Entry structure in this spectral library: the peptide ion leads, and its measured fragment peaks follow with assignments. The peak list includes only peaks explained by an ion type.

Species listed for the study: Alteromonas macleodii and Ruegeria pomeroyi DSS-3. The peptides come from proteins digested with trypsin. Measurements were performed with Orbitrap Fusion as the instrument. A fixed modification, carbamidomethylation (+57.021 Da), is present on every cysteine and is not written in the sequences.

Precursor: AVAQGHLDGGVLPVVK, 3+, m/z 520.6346
171.113;78 = b2
228.170;10 = y2-H2O
246.181;62 = y2
296.197;21 = PVV internal
308.171;11 = GHL internal
329.145;8 = DGGV internal
394.182;27 = AQGH internal
423.196;9 = GHLD internal
442.302;100 = y4
555.386;19 = y5
567.338;17 = y11++
595.847;15 = y12++
651.370;11 = y13-NH3++
695.395;40 = y14++
768.496;24 = y8
883.524;37 = y9
996.608;27 = y10
1190.683;8 = y12
Confidence in the match: 99%

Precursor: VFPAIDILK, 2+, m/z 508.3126
157.133;7 = AI-CO internal
169.097;35 = PA internal
185.128;5 = AI internal
199.180;3 = IL-CO internal
201.123;5 = ID-CO internal
219.149;100 = a2
227.175;2 = IL internal
229.118;8 = ID internal
242.186;3 = y2-H2O
247.144;17 = b2
260.196;16 = y2
282.181;16 = PAI internal
300.155;11 = AID internal
342.202;14 = IDI internal
373.280;16 = y3
385.244;83 = y7++
397.207;89 = PAID internal
413.239;9 = AIDI internal
455.285;2 = IDIL internal
458.778;2 = y8++
488.307;16 = y4
510.291;43 = PAIDI internal
601.391;29 = y5
623.375;9 = PAIDIL internal
672.427;42 = y6
769.480;80 = y7
Confidence in the match: 99%

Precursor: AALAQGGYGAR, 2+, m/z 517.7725
157.133;15 = AL-CO internal
158.092;8 = y1-NH3
175.119;22 = y1
185.128;18 = AL internal
200.103;10 = AQ internal
229.130;3 = y2-NH3
246.156;3 = y2
256.165;57 = b3
257.125;2 = AQG internal
278.113;2 = GGY internal
286.151;8 = y3-NH3
299.207;5 = a4
303.178;17 = y3
313.187;4 = LAQ internal
327.202;10 = b4
354.674;2 = y7++
381.680;2 = y8-NH3++
384.223;2 = ALAQ internal
406.171;3 = QGGY internal
449.214;5 = y4-NH3
466.241;6 = y4
506.233;3 = y5-NH3
523.262;16 = y5
563.259;6 = y6-NH3
580.283;100 = y6
691.316;26 = y7-NH3
708.341;74 = y7
762.353;8 = y8-NH3
779.378;87 = y8
875.428;2 = y9-NH3
892.463;18 = y9
Confidence in the match: 99%